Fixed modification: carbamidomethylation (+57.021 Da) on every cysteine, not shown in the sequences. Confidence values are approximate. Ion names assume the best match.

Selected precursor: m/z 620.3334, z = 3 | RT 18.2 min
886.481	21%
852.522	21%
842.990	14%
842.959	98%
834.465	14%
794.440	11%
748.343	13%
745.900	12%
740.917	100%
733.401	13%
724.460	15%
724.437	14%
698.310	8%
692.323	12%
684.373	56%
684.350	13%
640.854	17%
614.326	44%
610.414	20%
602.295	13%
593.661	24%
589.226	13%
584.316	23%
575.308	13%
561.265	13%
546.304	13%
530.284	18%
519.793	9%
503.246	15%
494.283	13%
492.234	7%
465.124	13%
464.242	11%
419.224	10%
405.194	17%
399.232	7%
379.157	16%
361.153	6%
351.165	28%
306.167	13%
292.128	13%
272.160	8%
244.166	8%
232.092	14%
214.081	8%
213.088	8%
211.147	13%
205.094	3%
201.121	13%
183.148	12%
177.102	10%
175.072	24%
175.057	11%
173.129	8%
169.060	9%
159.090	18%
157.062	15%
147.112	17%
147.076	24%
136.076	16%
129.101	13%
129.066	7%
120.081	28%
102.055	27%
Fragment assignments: y1 +K (147.112); y5 (610.414); y6 +N (724.437); y7 +Q (852.522); y8 2+ +W (519.793); y9 2+ +E (584.316); y10 2+ +I (640.854); y11 2+ +S (684.373); y12 2+ +L (740.917); y14 2+ +GF (842.959); y15 2+ +S (886.481); b2 +SS (175.072); b3 +G (232.092); b4 +F (379.157); y1-H2O (129.101); y9-H2O 2+ (575.308); y14-NH3 2+ (834.465); b2-H2O (157.062); b3-H2O (214.081); b4-H2O (361.153); b6-H2O (561.265); a2 (147.076); a4 (351.165); precursor-H2O 3+ (614.326); int. LS-CO (173.129); int. LS (201.121); int. SGF (292.128); Imm-E (102.055); Imm-F (120.081); Imm-W (159.090)
Best candidate: SSGFLSIEWQNPRPLK
How sure: high
Modifications: none | Theoretical neutral mass: 1857.9737 Da | Precursor mass error: +2.5 ppm | Explained intensity: 65% | Neutral mass: 1857.978 Da

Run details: The digestion used trypsin. Spectra were acquired by HCD fragmentation.